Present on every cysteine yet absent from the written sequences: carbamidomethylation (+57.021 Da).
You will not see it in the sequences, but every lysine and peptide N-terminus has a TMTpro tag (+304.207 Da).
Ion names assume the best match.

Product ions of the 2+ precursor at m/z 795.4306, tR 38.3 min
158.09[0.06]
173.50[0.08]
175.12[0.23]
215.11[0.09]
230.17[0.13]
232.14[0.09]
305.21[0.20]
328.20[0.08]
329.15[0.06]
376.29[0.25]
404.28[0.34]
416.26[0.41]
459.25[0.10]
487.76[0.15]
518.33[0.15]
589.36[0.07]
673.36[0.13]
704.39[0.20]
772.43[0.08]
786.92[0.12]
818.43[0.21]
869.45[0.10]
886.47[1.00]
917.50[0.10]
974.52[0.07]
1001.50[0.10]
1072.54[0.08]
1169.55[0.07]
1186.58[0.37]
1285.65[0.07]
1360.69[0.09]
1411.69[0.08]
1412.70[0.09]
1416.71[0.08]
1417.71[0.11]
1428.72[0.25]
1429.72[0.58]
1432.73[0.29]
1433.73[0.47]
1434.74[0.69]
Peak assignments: [(175.12, "y_1"), (232.14, "y_2"), (416.26, "y_4"), (673.36, "y_7"), (772.43, "y_8"), (886.47, "y_9"), (1001.50, "y_10"), (1072.54, "y_11"), (1186.58, "y_12"), (404.28, "b_1"), (518.33, "b_2"), (589.36, "b_3"), (704.39, "b_4"), (818.43, "b_5"), (917.50, "b_6"), (974.52, "b_7"), (158.09, "y_1-NH3"), (215.11, "y_2-NH3"), (328.20, "y_3-NH3"), (869.45, "y_9-NH3"), (1169.55, "y_12-NH3"), (376.29, "a_1"), (786.92, "parent-NH3 2+"), (329.15, "int. DNV"), (305.21, "tag ion")]
Candidate peptides:
1) VNADNVGAEALGR, 99%
Formula: C60[13C]7H113N19[15N]2O23
Mass error: -1.7 ppm
Explained intensity: 59%
Cleavages seen: 10 of 12
Observed mass: 1588.847 Da
Residues whose order the peaks leave open: A8-E9, A10-L11

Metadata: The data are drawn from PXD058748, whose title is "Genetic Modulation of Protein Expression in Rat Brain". Sample species: Rattus norvegicus. For digestion, trypsin was used. The mass spectrometer used was Orbitrap Fusion, with HCD as the fragmentation method.